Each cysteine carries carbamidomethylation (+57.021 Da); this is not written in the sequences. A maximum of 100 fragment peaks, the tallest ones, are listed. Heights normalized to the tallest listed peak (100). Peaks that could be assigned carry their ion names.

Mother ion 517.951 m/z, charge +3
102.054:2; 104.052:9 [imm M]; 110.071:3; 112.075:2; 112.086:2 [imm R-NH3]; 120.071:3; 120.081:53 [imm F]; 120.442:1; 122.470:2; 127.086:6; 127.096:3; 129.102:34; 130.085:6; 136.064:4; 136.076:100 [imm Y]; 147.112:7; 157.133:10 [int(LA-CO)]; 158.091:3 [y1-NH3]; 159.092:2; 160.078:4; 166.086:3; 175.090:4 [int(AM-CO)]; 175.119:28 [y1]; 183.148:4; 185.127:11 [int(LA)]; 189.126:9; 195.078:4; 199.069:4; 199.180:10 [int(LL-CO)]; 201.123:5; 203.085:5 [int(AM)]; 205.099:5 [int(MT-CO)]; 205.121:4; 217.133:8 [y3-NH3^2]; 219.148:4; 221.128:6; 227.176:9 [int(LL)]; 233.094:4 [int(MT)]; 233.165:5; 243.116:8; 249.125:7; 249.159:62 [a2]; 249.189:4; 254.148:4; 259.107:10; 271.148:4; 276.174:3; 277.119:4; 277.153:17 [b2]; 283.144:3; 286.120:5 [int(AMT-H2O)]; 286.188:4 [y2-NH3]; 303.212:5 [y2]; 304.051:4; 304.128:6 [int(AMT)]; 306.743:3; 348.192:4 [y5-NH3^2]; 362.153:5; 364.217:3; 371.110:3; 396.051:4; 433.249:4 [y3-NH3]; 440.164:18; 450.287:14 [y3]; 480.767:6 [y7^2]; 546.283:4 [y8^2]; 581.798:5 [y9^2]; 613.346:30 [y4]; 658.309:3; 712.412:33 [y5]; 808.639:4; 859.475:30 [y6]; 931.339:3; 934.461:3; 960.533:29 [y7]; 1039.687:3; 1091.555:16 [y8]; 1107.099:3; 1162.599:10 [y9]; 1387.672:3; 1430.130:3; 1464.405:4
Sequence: YLLAMTFVYFKR
Certainty: near certain, 99%
Calculated monoisotopic mass: 1550.8319 Da
Backbone bonds with an ion: 10 of 11

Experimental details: The sample: run type: standard. Fragmentation used: HCD. Source: synthetic peptides.